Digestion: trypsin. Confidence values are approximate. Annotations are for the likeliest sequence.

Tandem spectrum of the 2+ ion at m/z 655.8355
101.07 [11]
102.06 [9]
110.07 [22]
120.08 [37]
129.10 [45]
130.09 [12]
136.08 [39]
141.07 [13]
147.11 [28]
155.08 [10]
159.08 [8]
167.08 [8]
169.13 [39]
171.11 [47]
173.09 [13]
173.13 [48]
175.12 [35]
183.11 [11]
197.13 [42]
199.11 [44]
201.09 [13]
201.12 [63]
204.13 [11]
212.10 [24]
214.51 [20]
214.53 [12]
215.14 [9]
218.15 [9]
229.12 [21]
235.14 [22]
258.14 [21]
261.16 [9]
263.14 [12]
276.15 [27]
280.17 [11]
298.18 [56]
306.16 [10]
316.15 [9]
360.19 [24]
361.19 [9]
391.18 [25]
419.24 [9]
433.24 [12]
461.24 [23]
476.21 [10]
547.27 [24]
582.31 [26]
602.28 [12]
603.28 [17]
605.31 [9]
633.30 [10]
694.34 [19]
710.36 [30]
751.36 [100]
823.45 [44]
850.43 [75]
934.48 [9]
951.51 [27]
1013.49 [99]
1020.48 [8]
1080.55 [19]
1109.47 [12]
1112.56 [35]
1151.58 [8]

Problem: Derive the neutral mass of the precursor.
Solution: 1309.656 Da, the result of (m/z minus 1.00728) times 2.

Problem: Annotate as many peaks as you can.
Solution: {"imm E": 102.06, "imm F": 120.08, "y1-H2O": 129.10, "y1-NH3": 130.09, "imm Y": 136.08, "y1": 147.11, "int. PV-CO": 169.13, "a2": 171.11, "int. PV": 197.13, "b2": 199.11, "int. VY-CO": 235.14, "y2-H2O": 258.14, "int. VY": 263.14, "y2": 276.15, "b3-H2O": 280.17, "b3": 298.18, "int. PVY": 360.19, "int. VGFG": 361.19, "y3": 391.18, "a4": 433.24, "b4": 461.24, "y5": 547.27, "y11^2+": 605.31, "y6": 694.34, "y7": 751.36, "y8": 850.43, "y9": 1013.49, "y10": 1112.56}

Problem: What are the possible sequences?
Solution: TPVYVGFGVDEK (confidence 0.99)

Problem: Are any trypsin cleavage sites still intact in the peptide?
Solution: No missed sites.